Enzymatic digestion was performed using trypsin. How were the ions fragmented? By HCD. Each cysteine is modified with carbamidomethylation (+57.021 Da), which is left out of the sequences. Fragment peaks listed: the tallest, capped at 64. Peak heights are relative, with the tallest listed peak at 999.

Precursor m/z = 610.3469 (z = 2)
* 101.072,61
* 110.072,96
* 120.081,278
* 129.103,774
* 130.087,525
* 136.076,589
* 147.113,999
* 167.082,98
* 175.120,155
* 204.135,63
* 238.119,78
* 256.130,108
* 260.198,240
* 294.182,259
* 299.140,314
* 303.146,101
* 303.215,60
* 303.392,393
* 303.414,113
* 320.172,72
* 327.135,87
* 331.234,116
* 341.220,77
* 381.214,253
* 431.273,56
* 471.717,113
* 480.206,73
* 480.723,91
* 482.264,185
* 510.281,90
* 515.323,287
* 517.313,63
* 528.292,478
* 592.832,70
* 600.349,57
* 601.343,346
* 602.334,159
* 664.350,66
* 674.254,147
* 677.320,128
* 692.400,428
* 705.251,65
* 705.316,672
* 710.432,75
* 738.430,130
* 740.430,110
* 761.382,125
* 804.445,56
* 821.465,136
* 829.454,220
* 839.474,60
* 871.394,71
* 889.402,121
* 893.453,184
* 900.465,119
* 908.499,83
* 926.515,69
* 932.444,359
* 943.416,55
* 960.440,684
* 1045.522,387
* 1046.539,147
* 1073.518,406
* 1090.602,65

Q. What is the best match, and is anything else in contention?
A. QKRDPITSFK
How sure: almost certain

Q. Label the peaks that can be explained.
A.
y1	147.113
y2	294.182
y3	381.214
y4	482.264
y6	692.400
b4	528.292
b6	738.430
b7	839.474
b8	926.515
y1-18	129.103
y1-17	130.087
b4-18	510.281
b7-18	821.465
b8-18	908.499
a1	101.072
a6	710.432
p-18^2+	601.343
immonium F	120.081
Probable co-eluting peptide: YRCPQPSALK/2 at m/z 610.32, with y2 260.198, b2 320.172, y3 331.234, b3 480.206, y5 515.323, b5 705.316, y7 740.430, b7 889.402, y8 900.465, b8 960.440, b9 1073.518